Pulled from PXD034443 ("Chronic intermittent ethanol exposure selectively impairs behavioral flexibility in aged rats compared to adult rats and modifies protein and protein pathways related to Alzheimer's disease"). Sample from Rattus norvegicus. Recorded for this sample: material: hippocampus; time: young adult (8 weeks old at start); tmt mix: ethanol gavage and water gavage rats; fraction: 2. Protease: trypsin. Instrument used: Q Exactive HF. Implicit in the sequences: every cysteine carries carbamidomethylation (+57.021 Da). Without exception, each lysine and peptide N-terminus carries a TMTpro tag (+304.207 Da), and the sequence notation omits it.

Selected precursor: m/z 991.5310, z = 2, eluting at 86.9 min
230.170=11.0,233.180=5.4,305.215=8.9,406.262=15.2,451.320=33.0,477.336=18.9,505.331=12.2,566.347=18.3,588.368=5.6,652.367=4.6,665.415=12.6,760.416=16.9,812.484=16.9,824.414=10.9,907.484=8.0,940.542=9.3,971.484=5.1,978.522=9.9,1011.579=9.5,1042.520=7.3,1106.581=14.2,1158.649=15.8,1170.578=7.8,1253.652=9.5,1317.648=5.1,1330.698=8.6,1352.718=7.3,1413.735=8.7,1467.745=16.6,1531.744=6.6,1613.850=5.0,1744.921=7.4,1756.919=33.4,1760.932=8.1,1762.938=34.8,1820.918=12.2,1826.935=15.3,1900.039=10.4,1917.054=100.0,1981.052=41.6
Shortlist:
#1 TVM(+15.99)GDFAQFVDK [0.99]
Modifications: oxidation on M3
Calculated monoisotopic mass: 1981.0476 Da
Precursor error: -0.1 ppm
Intensity explained: 53%
Protein's organism: Rattus norvegicus
Neutral mass: 1981.047 Da
Fragment matches: 305.22 cleaved tag; 406.26 b1; 451.32 y1; 477.34 a2; 505.33 b2; 566.35 y2; 588.37 b3-CH4SO; 652.37 b3; 665.42 y3; 760.42 b5-CH4SO; 812.48 y4; 824.41 b5; 907.48 b6-CH4SO; 940.54 y5; 971.48 b6; 978.52 b7-CH4SO; 1011.58 y6; 1042.52 b7; 1106.58 b8-CH4SO; 1158.65 y7; 1170.58 b8; 1253.65 b9-CH4SO; 1317.65 b9; 1330.70 y9; 1352.72 b10-CH4SO; 1413.74 y10-CH4SO; 1467.75 b11-CH4SO; 1531.74 b11